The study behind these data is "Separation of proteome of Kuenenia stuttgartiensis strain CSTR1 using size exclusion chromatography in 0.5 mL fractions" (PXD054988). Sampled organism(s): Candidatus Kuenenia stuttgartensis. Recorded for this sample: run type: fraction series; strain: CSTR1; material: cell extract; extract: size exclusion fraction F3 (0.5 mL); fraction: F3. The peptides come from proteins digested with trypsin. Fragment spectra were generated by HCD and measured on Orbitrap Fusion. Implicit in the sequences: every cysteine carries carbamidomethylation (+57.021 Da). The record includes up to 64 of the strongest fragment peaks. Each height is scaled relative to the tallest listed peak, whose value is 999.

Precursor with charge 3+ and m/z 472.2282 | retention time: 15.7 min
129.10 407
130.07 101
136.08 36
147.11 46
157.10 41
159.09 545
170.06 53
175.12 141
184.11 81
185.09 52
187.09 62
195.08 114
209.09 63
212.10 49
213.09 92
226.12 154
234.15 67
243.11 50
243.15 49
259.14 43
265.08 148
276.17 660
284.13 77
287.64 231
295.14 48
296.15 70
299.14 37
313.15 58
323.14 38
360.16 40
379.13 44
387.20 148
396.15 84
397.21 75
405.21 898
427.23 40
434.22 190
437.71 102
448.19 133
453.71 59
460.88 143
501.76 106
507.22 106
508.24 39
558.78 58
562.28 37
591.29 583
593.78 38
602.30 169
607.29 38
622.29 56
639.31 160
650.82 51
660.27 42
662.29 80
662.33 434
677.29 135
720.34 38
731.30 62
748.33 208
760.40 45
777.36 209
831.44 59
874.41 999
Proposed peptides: {"NPSNKPDAWETR": "99%"}
Mods: none
Chemical formula: C60H91N19O21
Calculated mass: 1413.6637 Da
Mass error: -0.6 ppm
Explained intensity: 70%
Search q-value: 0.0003
Observed mass: 1413.663 Da
Identified fragments:
- 874.41: y7
- 405.21: y3
- 276.17: y2
- 591.29: y4
- 159.09: immonium W
- 662.33: y5
- 287.64: y4-NH3²⁺
- 777.36: y6
- 434.22: y11³⁺
- 602.30: y10²⁺
- 639.31: internal PSNKPD
- 387.20: y3-H2O
- 175.12: y1
- 195.08: b2-NH3
- 501.76: y8²⁺
- 437.71: y7²⁺
- 213.09: internal PD
- 396.15: b4-NH3
- 184.11: a2
- 284.13: internal PDA
- 296.15: y4²⁺
- 558.78: y9²⁺
- 185.09: internal PS
- 650.82: y11²⁺
- 212.10: b2
- 243.15: internal NK
- 259.14: y2-NH3
- 157.10: internal PS-CO
- 427.23: internal PSNK
- 593.78: y10-NH3²⁺
- 299.14: b3